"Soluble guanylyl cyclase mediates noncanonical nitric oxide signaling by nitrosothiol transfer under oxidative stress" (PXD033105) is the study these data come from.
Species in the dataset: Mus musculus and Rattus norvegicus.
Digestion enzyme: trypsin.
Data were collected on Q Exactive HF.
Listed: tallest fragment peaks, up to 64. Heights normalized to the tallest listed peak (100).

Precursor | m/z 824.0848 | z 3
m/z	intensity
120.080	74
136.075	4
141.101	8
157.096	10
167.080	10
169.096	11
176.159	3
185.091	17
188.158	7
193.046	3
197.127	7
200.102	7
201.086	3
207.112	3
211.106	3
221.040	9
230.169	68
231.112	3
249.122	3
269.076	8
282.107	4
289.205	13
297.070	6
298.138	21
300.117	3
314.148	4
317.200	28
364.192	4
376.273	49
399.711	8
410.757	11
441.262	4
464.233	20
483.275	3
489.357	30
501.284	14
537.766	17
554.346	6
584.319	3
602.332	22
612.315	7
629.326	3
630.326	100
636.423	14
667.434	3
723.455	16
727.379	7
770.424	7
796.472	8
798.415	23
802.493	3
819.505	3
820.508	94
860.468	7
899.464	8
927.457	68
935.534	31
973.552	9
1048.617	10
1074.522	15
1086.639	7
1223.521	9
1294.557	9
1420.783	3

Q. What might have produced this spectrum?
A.
1. [TMT6plex]-SPSEPAEFC[Methylthio]AQLDPSFIK[TMT6plex] - 99%

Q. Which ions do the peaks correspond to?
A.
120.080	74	imm F
136.075	4	unassigned
141.101	8	int. PA-CO
157.096	10	int. PS-CO
167.080	10	int. PS-H2O
169.096	11	int. PA
176.159	3	unassigned
185.091	17	int. PS
188.158	7	unassigned
193.046	3	int. C[Methylthio]A-CO
197.127	7	unassigned
200.102	7	int. AQ
201.086	3	int. AE
207.112	3	unassigned
211.106	3	unassigned
221.040	9	int. C[Methylthio]A
230.169	68	whole tag
231.112	3	unassigned
249.122	3	unassigned
269.076	8	int. FC[Methylthio]-CO
282.107	4	int. DPS-H2O
289.205	13	a1
297.070	6	int. FC[Methylthio]
298.138	21	int. EPA
300.117	3	int. DPS
314.148	4	unassigned
317.200	28	b1
364.192	4	unassigned
376.273	49	y1
399.711	8	unassigned
410.757	11	y5++
441.262	4	unassigned
464.233	20	unassigned
483.275	3	b3-H2O
489.357	30	y2
501.284	14	b3
537.766	17	unassigned
554.346	6	unassigned
584.319	3	unassigned
602.332	22	a4
612.315	7	b4-H2O
629.326	3	unassigned
630.326	100	b4
636.423	14	y3
667.434	3	unassigned
723.455	16	y4
727.379	7	b5
770.424	7	a6
796.472	8	unassigned
798.415	23	b6
802.493	3	y5-H2O
819.505	3	unassigned
820.508	94	y5
860.468	7	unassigned
899.464	8	a7
927.457	68	b7
935.534	31	y6
973.552	9	unassigned
1048.617	10	y7
1074.522	15	b8
1086.639	7	unassigned
1223.521	9	b9
1294.557	9	b10
1420.783	3	unassigned

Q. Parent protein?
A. 3-mercaptopyruvate sulfurtransferase (Mpst, P97532, Rattus norvegicus), residues 147 to 164.

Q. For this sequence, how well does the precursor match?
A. The mass error is 0.0 ppm, as the calculated m/z is 824.0848.

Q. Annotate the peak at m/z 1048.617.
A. The ion observed at m/z 1048.617 is y7. It represents the last 7 residues (LDPSFIK), charge 1+.